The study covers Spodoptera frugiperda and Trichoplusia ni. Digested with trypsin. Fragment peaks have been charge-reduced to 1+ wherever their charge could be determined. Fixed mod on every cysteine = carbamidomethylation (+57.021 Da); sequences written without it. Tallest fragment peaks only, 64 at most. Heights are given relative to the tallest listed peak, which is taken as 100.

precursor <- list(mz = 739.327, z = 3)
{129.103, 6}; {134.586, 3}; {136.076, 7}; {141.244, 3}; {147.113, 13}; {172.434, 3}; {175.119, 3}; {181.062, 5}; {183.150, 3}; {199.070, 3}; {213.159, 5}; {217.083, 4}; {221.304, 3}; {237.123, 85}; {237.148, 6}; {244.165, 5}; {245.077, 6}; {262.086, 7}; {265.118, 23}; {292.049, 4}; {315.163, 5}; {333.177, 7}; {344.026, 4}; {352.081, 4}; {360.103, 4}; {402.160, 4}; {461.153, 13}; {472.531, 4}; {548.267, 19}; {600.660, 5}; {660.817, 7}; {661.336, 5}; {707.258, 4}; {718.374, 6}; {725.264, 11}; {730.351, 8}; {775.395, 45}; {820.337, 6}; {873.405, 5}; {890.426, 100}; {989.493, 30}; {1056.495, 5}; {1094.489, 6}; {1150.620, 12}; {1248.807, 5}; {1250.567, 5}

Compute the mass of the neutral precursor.
The calculation (m/z − 1.00728) × 3 returns 2214.959 Da.

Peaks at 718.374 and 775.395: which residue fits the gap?
The interval measures 57.021 and matches glycine (G), residue mass 57.021.

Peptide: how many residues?
20 amino acid residues.

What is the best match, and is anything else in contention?
1. TYTDEDLQNM(+15.99)VDGGLSQADK	confident, 99%

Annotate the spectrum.
y1-H2O (129.103), immonium Y (136.076), y1 (147.113), internal TD-H2O (199.070), internal TD (217.083), a2 (237.123), internal DE (245.077), internal NM(+15.99) (262.086), b2 (265.118), y3-H2O (315.163), y3 (333.177), internal DED (360.103), internal SQAD (402.160), internal TDED (461.153), y5 (548.267), b6-H2O (707.258), y7 (718.374), b6 (725.264), y8 (775.395), b7-H2O (820.337), y9-NH3 (873.405), y9 (890.426), y10 (989.493), y12 (1250.567)